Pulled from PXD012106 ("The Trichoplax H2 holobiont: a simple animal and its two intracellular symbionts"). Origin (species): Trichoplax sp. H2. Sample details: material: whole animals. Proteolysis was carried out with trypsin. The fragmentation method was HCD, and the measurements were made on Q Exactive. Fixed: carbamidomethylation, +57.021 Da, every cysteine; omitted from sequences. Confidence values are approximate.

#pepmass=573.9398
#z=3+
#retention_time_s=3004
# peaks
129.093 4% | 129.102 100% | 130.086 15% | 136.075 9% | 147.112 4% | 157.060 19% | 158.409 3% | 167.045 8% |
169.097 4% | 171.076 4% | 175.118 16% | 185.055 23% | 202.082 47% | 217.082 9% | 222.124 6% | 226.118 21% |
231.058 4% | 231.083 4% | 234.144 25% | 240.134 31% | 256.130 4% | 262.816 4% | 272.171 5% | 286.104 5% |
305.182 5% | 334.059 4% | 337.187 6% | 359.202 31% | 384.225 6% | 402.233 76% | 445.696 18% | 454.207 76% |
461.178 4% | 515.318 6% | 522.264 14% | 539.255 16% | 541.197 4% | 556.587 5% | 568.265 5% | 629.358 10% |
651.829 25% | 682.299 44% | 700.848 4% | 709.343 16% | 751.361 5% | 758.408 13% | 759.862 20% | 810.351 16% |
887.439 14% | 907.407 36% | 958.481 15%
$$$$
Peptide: SNTDSEKAEENLPASK
P(correct): 0.99
Could also be: none found
Chemical formula: C69H114N20O31
Calculated monoisotopic mass: 1718.7959 Da
Precursor mass error: +1.0 ppm
Bonds covered: 12 of 15
Protein match: Uncharacterized protein (TRIADDRAFT_59650, B3S623)
Location: 118-133
Precursor neutral mass: 1718.798 Da
Residues whose order the peaks leave open: S1-N2, S5-K7
Peak annotations:
- y(1)-H2O, 129.102
- y(4), 402.233
- b(2), 202.082
- y(2), 234.144
- y(12) 2+, 651.829
- b(2)-NH3, 185.055
- y(14) 2+, 759.862
- y(13) 2+, 709.343
- y(1)-NH3, 130.086
- y(9), 958.481
- y(8), 887.439
- y(7), 758.408
- y(6), 629.358
- y(4)-H2O, 384.225
- y(5), 515.318
- y(14)-NH3 2+, 751.361
- precursor-NH3 3+, 568.265
- y(3), 305.182
- b(3)-NH3, 286.104
- y(1), 147.112
- int(PAS), 256.130